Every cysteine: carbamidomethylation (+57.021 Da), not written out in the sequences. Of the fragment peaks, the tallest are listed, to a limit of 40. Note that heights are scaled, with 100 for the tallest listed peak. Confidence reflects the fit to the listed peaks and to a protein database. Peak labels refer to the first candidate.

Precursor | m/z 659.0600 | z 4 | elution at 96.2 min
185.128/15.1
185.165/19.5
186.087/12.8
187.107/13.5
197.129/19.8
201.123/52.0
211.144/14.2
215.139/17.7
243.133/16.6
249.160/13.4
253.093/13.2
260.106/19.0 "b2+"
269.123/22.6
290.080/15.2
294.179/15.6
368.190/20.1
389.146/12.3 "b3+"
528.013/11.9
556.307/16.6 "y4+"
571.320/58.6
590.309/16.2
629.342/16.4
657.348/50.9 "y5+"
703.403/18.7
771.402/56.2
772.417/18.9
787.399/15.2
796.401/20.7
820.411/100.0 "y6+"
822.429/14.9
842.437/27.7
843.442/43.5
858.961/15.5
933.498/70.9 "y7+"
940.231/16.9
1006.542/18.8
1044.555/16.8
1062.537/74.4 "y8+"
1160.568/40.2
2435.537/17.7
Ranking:
#1 MQEPSAHTFDDAQLQ[Deamidated]IYTLMHR	probable
Molecular formula: C114H173N31O37S2
Backbone bonds with an ion: 7 of 21
Source protein: Regulator of G-protein signaling 19 (RGS19, P49795)
Residues: 169-190
Protein's organism: Homo sapiens
Measured neutral mass: 2632.211 Da

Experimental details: The sample was sourced from Homo sapiens. Sample details: material: cultured cells; fraction: HILIC fraction 13. Digestion of the proteins employed trypsin. Fragmentation technique: HCD.